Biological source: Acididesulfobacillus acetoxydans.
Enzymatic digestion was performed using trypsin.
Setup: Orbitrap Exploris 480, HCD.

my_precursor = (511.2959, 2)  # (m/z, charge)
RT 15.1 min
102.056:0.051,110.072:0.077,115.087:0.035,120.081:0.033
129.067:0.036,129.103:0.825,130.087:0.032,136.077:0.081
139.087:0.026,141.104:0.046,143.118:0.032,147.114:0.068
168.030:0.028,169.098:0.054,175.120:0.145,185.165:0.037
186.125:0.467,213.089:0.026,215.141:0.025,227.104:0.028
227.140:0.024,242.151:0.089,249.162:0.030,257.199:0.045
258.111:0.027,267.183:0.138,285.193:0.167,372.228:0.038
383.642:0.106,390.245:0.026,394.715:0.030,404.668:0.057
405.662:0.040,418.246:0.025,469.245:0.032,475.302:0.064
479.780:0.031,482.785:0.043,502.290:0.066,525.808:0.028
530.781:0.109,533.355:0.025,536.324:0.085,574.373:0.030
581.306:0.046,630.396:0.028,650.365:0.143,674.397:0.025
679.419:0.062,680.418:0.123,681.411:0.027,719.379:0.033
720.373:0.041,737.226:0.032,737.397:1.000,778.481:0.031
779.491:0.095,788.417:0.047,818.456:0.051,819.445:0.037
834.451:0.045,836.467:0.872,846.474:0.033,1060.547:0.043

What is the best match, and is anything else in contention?
GKVSNTFLR, probability 99%

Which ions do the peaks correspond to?
120.081 is immonium F; 169.098 is b2-NH3; 175.120 is y1; 186.125 is b2; 257.199 is a3; 267.183 is b3-H2O; 285.193 is b3; 372.228 is b4; 418.246 is y3-NH3; 469.245 is b5-NH3; 482.785 is y8++; 502.290 is p-H2O++; 536.324 is y4; 650.365 is y5; 720.373 is y6-NH3; 737.397 is y6; 818.456 is y7-H2O; 819.445 is y7-NH3; 836.467 is y7